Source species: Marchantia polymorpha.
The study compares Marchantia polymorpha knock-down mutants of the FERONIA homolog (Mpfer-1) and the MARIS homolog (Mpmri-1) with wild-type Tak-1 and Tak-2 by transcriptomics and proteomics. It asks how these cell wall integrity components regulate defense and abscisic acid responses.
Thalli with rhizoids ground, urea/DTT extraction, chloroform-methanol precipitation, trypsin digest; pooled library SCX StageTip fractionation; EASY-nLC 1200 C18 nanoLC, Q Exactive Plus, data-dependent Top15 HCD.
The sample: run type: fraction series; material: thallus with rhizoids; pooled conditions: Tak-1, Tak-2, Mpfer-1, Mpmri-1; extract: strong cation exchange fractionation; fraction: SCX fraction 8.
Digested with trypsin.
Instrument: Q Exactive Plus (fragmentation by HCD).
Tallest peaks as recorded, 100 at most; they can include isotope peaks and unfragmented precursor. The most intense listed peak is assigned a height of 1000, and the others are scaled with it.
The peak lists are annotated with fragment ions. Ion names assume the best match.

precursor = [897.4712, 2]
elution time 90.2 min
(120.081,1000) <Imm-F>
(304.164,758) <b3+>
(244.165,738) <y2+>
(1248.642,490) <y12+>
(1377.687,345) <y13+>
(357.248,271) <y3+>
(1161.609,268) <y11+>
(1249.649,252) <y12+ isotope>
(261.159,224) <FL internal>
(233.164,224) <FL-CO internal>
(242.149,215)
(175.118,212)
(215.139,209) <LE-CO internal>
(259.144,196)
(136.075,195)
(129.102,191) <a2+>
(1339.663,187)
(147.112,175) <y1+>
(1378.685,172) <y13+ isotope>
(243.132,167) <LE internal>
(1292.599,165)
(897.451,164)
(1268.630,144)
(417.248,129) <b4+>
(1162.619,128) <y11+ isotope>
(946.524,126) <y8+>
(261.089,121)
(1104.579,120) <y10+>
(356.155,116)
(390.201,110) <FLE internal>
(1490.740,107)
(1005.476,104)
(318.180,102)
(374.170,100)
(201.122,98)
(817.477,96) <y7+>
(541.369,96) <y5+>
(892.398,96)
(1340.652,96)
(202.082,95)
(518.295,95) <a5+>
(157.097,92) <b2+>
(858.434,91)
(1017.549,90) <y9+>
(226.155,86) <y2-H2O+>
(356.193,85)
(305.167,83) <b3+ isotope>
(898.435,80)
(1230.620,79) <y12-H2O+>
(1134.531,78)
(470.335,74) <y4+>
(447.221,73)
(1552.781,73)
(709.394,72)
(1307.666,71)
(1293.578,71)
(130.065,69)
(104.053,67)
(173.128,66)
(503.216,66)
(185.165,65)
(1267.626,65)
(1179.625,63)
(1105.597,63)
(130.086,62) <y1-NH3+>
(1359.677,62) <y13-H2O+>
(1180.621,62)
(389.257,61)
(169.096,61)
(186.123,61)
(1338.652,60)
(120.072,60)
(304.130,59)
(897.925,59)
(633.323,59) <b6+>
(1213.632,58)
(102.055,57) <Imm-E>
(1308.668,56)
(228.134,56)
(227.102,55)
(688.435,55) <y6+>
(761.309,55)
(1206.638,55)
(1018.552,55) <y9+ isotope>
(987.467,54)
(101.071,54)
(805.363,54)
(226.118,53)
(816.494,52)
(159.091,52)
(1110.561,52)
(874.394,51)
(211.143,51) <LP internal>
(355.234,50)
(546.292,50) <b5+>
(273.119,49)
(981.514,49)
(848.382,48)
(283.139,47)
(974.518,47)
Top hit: GVFLESGSAEEFALLPK (99%)
PTMs: none; Chemical formula: C83H128N18O26; Monoisotopic mass: 1792.9247 Da; Precursor error: +1.7 ppm; Share of listed intensity explained: 58%; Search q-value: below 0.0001; Precursor neutral mass: 1792.928 Da